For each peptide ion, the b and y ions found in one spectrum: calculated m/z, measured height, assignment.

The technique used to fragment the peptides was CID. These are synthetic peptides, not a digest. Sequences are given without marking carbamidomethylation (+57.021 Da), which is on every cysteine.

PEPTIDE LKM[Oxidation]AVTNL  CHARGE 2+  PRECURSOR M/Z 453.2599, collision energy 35
132.10 5 y1
242.19 12 b2
246.14 22 y2
330.69 3 b6(2+)
347.19 78 y3
387.71 92 b7(2+)
389.22 8 b3
396.72 15 y7(2+)
446.26 20 y4
460.26 9 b4
517.30 3 y5
559.33 100 b5
660.37 33 b6
664.33 22 y6
774.42 32 b7
792.43 9 y7

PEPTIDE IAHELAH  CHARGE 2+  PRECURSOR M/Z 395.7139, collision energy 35
156.08 23 y1
185.13 5 b2
226.12 1 b4(2+)
227.11 4 y2
235.12 7 y4(2+)
282.66 2 b5(2+)
303.65 100 y5(2+)
318.18 3 b6(2+)
322.19 9 b3
339.17 28 y6(2+)
340.20 14 y3
451.23 20 b4
469.24 27 y4
564.31 4 b5
606.30 18 y5
635.35 14 b6
677.34 3 y6

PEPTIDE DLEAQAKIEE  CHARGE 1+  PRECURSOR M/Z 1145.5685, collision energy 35
358.16 2 b3
429.20 5 b4
518.28 10 y4
557.26 7 b5
589.32 10 y5
628.29 30 b6
717.38 3 y6
756.39 12 b7
788.41 11 y7
869.47 100 b8
917.46 4 y8
998.52 53 b9
1030.54 16 y9